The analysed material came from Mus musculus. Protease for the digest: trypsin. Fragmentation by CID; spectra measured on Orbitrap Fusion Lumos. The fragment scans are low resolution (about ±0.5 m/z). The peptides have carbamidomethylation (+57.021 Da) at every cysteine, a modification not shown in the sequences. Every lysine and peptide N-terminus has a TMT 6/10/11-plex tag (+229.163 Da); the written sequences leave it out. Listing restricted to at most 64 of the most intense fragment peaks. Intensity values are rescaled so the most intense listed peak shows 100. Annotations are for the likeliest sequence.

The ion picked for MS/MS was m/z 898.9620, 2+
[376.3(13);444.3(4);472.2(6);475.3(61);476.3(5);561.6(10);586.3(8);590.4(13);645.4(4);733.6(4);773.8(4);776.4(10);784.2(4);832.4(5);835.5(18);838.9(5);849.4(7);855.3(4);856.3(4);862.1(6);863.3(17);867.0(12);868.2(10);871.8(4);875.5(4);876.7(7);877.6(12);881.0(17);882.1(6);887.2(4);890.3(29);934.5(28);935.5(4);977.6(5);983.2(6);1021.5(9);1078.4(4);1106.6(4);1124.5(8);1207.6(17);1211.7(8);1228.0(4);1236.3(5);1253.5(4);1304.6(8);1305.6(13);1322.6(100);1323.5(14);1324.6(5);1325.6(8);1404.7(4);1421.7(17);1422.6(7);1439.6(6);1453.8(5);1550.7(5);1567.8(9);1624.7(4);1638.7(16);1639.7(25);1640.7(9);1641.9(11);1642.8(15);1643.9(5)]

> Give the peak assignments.
y1+ = 376.3; y2+ = 475.3; y3+ = 590.4; y5+ = 776.4; y6+ = 877.6; y7+ = 934.5; y8+ = 1124.5; y9+ = 1211.7; y10+ = 1325.6; y11+ = 1453.8; b2+ = 472.2; b3+ = 586.3; b5+ = 863.3; b7+ = 1021.5; b8+ = 1078.4; b9+ = 1207.6; b10+ = 1322.6; b11+ = 1421.7; y8-H2O+ = 1106.6; b10-H2O+ = 1304.6; b10-NH3+ = 1305.6; b11-NH3+ = 1404.7; a2+ = 444.3; a4+ = 645.4; a5+ = 835.5; precursor-H2O++ = 890.3; y2+ 13C = 476.3; y7+ 13C = 935.5; b10+ 13C = 1323.5; b11+ 13C = 1422.6

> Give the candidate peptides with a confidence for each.
NQNSW(kyn)GTGEDVK
Estimated confidence: strong, 90%
Other candidates: nothing close